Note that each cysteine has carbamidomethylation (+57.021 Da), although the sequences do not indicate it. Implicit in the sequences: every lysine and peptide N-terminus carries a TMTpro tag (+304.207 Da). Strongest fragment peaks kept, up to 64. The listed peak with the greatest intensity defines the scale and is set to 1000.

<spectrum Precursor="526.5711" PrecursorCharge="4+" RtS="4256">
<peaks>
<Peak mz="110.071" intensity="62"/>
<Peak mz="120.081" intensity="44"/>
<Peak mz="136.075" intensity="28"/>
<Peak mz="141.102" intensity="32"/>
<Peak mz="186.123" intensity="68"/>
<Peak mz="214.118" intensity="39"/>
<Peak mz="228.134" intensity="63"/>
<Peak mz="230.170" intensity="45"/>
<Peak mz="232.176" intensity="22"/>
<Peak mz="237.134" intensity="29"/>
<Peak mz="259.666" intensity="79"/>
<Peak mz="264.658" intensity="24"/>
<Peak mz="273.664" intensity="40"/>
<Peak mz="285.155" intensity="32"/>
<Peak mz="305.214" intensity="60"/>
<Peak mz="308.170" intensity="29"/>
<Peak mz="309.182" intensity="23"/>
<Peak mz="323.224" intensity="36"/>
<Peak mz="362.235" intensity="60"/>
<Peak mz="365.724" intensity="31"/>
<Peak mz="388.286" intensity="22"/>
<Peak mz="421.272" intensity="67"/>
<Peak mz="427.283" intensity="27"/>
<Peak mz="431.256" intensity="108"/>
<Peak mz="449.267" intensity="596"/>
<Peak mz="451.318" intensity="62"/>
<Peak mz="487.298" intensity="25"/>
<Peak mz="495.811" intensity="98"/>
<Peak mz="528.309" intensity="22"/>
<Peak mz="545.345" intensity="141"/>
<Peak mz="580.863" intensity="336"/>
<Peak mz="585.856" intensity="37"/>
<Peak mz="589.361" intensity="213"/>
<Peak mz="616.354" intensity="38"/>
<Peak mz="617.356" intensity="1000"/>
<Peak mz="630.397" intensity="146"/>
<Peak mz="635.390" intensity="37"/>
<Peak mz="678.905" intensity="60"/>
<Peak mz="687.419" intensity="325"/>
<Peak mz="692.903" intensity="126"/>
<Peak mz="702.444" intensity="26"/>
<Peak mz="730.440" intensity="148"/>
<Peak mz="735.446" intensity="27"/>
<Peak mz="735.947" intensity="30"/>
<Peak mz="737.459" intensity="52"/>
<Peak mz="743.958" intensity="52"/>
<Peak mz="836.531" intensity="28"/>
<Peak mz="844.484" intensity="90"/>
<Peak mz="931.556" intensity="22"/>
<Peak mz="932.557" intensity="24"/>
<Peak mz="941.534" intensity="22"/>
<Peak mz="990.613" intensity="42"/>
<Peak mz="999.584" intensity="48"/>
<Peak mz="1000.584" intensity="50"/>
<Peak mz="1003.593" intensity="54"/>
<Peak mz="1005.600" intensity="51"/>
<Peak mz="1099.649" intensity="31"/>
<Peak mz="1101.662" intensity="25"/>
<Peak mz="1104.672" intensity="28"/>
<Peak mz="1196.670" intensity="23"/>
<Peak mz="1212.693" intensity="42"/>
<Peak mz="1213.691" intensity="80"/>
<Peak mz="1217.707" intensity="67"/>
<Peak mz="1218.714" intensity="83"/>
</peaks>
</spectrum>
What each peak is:
451.318 → y1 +K
427.283 → y4++ +VFR
990.613 → y5 +H
495.811 → y5++
545.345 → y6++ +V
580.863 → y7++ +A
630.397 → y8++ +V
687.419 → y9++ +N
743.958 → y10++ +I
362.235 → b1 +G
449.267 → b2 +S
617.356 → b4 +PA
730.440 → b5 +I
844.484 → b6 +N
737.459 → y3-NH3
836.531 → y4-NH3
487.298 → y5-NH3++
678.905 → y9-NH3++
735.446 → y10-NH3++
431.256 → b2-H2O
528.309 → b3-H2O
421.272 → a2
589.361 → a4
702.444 → a5
186.123 → int. NV-CO
214.118 → int. NV
228.134 → int. IN
237.134 → int. VH
285.155 → int. NVA
308.170 → int. AVH
110.071 → H immonium
120.081 → F immonium
305.214 → intact tag
735.947 → y10-NH3++ M+1
Proposed peptides:
  GSPAINVAVHVFRK 99%
Chemical formula: C84[13C]14H161N23[15N]4O23; Bond coverage: 10 of 13; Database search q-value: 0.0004; Neutral mass: 2102.255 Da

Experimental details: Biological source: Homo sapiens. For digestion, trypsin was used. The mass spectrometer used was Orbitrap Exploris 480, with HCD as the fragmentation method.